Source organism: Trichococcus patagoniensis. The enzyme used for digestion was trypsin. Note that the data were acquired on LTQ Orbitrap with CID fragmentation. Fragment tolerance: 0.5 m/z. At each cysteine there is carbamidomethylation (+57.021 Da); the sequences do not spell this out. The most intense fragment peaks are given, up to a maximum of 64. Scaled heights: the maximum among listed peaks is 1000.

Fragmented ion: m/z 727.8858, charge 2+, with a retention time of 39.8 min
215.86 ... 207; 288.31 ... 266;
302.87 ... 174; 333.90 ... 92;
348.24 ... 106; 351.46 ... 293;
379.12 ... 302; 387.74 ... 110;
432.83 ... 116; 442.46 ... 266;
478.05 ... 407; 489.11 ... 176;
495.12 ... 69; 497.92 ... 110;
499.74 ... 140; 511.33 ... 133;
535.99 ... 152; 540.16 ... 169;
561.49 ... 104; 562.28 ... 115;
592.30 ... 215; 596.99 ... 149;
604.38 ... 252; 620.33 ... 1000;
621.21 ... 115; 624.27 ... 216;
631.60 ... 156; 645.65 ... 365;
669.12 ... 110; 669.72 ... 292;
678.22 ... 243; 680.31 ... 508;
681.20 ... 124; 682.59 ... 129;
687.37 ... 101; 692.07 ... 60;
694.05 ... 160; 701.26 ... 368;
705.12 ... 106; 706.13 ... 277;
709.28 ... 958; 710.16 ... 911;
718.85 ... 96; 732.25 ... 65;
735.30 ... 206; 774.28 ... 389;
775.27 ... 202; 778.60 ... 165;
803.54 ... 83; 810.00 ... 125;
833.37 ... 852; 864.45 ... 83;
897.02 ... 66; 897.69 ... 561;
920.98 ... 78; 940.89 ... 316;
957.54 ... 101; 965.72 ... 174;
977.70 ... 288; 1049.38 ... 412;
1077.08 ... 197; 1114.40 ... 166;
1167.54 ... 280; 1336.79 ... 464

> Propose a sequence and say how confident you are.
TNYVGSTSFPLLR (secure, 99%)

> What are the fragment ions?
288.31 -> y2, 645.65 -> y5, 732.25 -> y6, 833.37 -> y7, 977.70 -> y9, 620.33 -> y11++, 215.86 -> b2, 379.12 -> b3, 478.05 -> b4, 957.54 -> b9, 1167.54 -> b11, 604.38 -> b6-H2O, 706.13 -> b7-NH3, 718.85 -> prec-H2O++

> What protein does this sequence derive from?
Glycosyltransferase involved in cell wall biosynthesis (C8U37_10238, A0A2T5IQ25), residues 151 to 163.